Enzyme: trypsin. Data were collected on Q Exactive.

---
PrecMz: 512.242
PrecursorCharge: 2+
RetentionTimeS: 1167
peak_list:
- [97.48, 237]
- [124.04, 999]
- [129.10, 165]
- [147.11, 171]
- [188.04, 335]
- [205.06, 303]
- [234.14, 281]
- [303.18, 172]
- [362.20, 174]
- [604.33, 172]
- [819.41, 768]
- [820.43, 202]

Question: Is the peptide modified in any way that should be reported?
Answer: Yes, the peptide carries oxidation on M2.

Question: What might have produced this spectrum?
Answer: GM(+15.99)SQEIQSK
ID confidence: 99%
Competing matches: none found

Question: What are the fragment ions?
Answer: 129.10: y1-H2O, 147.11: y1, 205.06: b2, 234.14: y2, 362.20: y3, 604.33: y5, 819.41: y7

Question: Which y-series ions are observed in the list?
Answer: y1, y2, y3, y5 and y7.

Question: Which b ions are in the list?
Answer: b2.